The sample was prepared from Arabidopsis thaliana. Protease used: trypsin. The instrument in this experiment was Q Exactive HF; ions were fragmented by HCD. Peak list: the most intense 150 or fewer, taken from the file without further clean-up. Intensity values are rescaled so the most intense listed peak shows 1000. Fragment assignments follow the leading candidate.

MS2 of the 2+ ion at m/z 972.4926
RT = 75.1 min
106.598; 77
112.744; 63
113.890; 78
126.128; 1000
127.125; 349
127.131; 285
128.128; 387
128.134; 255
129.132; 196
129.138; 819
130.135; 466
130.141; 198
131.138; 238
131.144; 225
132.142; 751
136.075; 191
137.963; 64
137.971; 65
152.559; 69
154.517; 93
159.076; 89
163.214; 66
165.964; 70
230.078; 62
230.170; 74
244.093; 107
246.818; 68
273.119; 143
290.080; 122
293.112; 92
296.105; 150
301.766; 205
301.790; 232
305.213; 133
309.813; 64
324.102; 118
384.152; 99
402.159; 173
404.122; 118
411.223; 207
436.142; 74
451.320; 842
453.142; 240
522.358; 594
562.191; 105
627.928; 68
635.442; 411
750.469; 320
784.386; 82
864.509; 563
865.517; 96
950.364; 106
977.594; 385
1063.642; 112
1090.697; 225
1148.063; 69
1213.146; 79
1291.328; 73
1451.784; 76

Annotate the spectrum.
[(126.13, "tag reporter"), (127.13, "tag reporter"), (127.13, "tag reporter"), (128.13, "tag reporter"), (128.13, "tag reporter"), (129.13, "tag reporter"), (129.14, "tag reporter"), (130.14, "tag reporter"), (130.14, "tag reporter"), (131.14, "tag reporter"), (131.14, "tag reporter"), (132.14, "tag reporter"), (136.08, "immonium Y"), (159.08, "b2"), (230.08, "int ND"), (244.09, "int NE"), (273.12, "b3"), (290.08, "int EC(cam)"), (293.11, "int YE"), (296.11, "int C(cam)Y-CO"), (305.21, "cleaved tag"), (324.10, "int C(cam)Y"), (384.15, "b4-H2O"), (402.16, "b4"), (404.12, "int NEC(cam)"), (451.32, "y1"), (453.14, "int EC(cam)Y"), (522.36, "y2"), (562.19, "b5"), (635.44, "y3"), (750.47, "y4"), (864.51, "y5"), (865.52, "y5 iso1"), (950.36, "b8-NH3"), (977.59, "y6")]

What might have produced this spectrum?
TGNEC(cam)YELLNDLAK(tmtpro)
Estimated confidence: firm

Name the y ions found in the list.
y1, y2, y3, y4, y5 and y6.